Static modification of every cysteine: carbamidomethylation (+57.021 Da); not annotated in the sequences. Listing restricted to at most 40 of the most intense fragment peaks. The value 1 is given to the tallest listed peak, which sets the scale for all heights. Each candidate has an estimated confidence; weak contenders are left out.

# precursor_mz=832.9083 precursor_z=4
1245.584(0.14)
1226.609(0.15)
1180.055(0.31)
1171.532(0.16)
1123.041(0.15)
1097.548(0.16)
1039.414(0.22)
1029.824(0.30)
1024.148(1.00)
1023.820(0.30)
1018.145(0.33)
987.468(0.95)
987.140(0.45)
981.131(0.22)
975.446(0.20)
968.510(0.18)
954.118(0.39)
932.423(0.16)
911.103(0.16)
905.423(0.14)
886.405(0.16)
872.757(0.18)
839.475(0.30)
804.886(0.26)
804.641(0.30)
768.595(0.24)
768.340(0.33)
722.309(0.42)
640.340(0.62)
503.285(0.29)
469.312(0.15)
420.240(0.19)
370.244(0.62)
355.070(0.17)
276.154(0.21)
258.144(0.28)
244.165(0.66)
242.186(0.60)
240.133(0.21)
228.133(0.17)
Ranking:
* LKQVEDEKNSFREQLEEEEEAKHNLEK (99%)
Chemical formula: C141H226N40O53 | Calculated mass: 3327.6219 Da | Mass error: -5.3 ppm | Intensity explained: 62% | Cleavages seen: 15 of 26 | Source protein: Myosin-9 (MYH9, P35579) | Species: Homo sapiens | Precursor neutral mass: 3327.604 Da
Peak identities: {"228.133": "int QV", "242.186": "b(2)", "258.144": "y(2)-H2O", "276.154": "y(2)", "370.244": "b(3)", "420.240": "y(7)++", "469.312": "b(4)", "503.285": "y(4)", "640.340": "y(5)", "804.641": "y(26)++++", "804.886": "y(26)++++ isotope", "839.475": "y(7)", "872.757": "y(21)+++", "911.103": "y(22)+++", "954.118": "y(23)+++", "968.510": "y(8)", "987.140": "y(24)+++", "987.468": "y(24)+++ isotope", "1029.824": "y(25)+++", "1097.548": "y(9)", "1123.041": "y(18)++", "1171.532": "y(19)-NH3++", "1180.055": "y(19)++", "1226.609": "y(10)", "1245.584": "b(20)++"}

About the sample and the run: The sample was taken from Homo sapiens. Sample conditions: clinical group: rheumatoid arthritis; material: CD56+ NK cells; method: LC-MS/MS Q Exactive. Digestion: trypsin. Precursor fragmentation: HCD.